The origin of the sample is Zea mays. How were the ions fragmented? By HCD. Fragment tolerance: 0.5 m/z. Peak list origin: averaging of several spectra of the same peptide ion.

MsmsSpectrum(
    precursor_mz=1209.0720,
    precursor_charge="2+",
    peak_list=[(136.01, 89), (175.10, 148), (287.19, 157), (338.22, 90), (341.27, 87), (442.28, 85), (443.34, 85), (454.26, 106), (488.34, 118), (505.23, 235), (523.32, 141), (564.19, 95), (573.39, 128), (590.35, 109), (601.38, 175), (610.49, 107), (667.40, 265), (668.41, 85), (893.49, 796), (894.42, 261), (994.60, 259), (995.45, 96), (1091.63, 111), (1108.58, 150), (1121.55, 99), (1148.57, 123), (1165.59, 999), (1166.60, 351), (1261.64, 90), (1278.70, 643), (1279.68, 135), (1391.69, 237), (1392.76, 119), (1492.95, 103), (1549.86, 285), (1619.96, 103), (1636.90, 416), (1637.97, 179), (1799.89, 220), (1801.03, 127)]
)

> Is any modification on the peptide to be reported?
Modifications to report: none.

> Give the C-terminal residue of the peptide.
Arginine, R.

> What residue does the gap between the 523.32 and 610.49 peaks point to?
Between the peaks lies a gap of 87.17, matching serine (S), for which the residue mass is 87.03.

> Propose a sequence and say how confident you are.
FANGDIYSGTLLGNTPEGSGQYR
Estimated probability: 99%
Other candidates: none close

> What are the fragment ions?
y1 at 175.10, y2 at 338.22, y4 at 523.32, y5 at 610.49, y6 at 667.40, y8 at 893.49, y9 at 994.60, y10 at 1108.58, y11 at 1165.59, y12 at 1278.70, y13 at 1391.69, y14 at 1492.95, y15 at 1549.86, y16 at 1636.90, y17 at 1799.89, b5 at 505.23, y11-NH3 at 1148.57, y12-NH3 at 1261.64, b5-NH3 at 488.34, b6-NH3 at 601.38, b11-H2O at 1121.55, a6 at 590.35, immonium Y at 136.01, y6 13C at 668.41, y8 13C at 894.42, y9 13C at 995.45, y11 13C at 1166.60, y12 13C at 1279.68, y13 13C at 1392.76, y16 13C at 1637.97, y17 13C at 1801.03

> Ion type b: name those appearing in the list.
b5.